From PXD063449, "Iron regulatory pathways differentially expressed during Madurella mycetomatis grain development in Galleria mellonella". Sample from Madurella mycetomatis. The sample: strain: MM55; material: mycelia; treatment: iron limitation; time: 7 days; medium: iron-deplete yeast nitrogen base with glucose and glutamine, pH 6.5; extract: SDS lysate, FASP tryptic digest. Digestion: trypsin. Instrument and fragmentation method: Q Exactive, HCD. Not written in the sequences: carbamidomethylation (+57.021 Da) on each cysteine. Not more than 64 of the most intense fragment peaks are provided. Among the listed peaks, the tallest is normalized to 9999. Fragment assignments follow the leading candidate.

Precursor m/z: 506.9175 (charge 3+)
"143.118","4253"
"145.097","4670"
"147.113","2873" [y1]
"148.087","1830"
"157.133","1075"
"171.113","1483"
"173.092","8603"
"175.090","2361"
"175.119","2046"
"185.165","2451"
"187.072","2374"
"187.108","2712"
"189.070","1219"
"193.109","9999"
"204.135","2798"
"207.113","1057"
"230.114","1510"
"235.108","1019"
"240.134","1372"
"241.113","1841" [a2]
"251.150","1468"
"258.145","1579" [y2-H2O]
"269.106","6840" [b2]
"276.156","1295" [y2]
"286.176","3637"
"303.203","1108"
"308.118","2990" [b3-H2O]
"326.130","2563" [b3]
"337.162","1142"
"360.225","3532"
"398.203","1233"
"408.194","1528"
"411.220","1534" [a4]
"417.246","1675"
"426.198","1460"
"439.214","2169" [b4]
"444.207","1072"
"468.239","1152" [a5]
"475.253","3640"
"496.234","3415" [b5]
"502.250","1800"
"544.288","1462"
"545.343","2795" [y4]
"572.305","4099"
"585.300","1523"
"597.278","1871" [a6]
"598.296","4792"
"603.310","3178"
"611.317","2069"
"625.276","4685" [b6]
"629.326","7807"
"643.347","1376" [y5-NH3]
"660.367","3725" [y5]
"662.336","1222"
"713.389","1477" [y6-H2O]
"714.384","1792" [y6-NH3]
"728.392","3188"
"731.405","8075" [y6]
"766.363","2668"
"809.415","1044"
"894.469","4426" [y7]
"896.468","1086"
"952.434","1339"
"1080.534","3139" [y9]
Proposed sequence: HMGLGEYADRIEK, 99%
Modified residues: none; Chemical formula: C65H103N19O21S; Matched intensity: 36%; From protein: Isocitrate dehydrogenase [NAD] subunit 2, mitochondrial (MMYC01_204388, A0A175W8K1); Residues: 338-350; Precursor neutral mass: 1517.731 Da